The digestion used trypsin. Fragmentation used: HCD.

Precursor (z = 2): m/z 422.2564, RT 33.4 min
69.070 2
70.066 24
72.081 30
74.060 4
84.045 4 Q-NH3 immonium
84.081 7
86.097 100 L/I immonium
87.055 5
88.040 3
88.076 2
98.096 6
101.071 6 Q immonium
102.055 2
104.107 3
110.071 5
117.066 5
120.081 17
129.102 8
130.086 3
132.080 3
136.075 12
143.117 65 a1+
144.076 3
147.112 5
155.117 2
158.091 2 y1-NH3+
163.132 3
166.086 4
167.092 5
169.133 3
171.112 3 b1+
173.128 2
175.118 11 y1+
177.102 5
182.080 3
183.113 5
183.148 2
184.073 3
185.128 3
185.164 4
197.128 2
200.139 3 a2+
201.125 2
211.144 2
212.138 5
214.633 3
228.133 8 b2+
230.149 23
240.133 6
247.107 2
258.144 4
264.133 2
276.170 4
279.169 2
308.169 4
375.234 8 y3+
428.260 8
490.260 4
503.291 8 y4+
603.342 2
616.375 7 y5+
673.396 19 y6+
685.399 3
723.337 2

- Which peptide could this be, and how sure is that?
  (+57.02)-LGLQSLR
How sure: 85%
Could also be: none in contention

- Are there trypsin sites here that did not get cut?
  There are none.

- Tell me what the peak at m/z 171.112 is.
  The identity of the m/z 171.112 peak is b1+: the first residue (L), charge 1+.